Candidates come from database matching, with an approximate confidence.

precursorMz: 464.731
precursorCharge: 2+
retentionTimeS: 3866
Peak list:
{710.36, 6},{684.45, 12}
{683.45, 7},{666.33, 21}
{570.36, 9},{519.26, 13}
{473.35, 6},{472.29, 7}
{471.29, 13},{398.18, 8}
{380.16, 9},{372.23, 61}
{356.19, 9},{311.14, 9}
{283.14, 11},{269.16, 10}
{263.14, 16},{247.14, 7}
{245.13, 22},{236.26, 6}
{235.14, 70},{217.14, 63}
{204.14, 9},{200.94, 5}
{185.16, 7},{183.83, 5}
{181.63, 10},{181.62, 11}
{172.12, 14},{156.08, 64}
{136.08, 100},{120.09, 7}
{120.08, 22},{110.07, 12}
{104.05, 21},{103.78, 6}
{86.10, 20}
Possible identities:
  YVFYSIH (prob. 99%)
PTMs: none; Elemental formula: C47H61N9O11; Matched intensity: 57%; Bond coverage: 5 of 6; Measured neutral mass: 927.447 Da; Order not fixed by the main ion series: Y1-V2
Ion assignments: {"imm(Y)": 136.08, "a2": 235.14, "y1": 156.08, "b2-H2O": 245.13, "imm(F)": 120.08, "y5": 666.33, "imm(L/I)": 86.10, "b2": 263.14, "y4": 519.26, "imm(H)": 110.07, "internal FY-CO": 283.14, "y2": 269.16, "internal FY": 311.14, "y3": 356.19, "internal VF": 247.14}

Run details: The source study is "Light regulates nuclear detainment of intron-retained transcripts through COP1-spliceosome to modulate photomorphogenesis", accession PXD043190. The sample derives from Arabidopsis thaliana. Recorded for this sample: genotype: DCS3 overexpression (HA tag); treatment: immunoprecipitation bait DCS3 (HA tag). For digestion, trypsin was used. Run on Orbitrap Fusion, fragmented with HCD.